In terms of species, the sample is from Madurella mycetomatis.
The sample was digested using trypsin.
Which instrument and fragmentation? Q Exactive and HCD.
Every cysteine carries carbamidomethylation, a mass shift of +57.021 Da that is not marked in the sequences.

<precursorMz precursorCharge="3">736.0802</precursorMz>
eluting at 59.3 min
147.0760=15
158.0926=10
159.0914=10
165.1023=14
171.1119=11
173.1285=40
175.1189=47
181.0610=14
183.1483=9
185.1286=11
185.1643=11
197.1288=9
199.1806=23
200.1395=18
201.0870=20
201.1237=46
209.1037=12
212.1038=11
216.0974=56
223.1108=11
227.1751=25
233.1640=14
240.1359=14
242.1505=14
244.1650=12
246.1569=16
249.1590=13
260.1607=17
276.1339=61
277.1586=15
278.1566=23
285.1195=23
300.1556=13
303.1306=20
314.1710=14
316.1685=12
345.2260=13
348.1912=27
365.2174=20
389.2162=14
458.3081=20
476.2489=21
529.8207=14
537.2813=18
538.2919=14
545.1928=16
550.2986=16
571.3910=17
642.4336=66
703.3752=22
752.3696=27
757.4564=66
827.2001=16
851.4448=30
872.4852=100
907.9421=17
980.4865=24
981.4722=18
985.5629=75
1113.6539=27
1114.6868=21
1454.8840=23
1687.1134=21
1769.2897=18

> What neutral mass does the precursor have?
It comes to 2205.219 Da, via (m/z − 1.00728) × 3.

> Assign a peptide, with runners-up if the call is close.
SQSLQHAVELKIDDALLVAR
Confidence in the match: near certain
Could also be: none

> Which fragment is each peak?
m/z 175.1189: y1
m/z 246.1569: y2
m/z 345.2260: y3
m/z 458.3081: y4
m/z 571.3910: y5
m/z 642.4336: y6
m/z 757.4564: y7
m/z 872.4852: y8
m/z 985.5629: y9
m/z 1113.6539: y10
m/z 1454.8840: y13
m/z 216.0974: b2
m/z 303.1306: b3
m/z 752.3696: b7
m/z 851.4448: b8
m/z 980.4865: b9
m/z 158.0926: y1-NH3
m/z 285.1195: b3-H2O
m/z 171.1119: int AV
m/z 173.1285: int SL-CO
m/z 185.1286: int AL
m/z 199.1806: int LL-CO
m/z 201.1237: int SL
m/z 209.1037: int HA
m/z 227.1751: int LL
m/z 242.1505: int LQ
m/z 300.1556: int AVE

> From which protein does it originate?
Adenylate kinase (ADK1, A0A175WAX1), residues 145 to 164.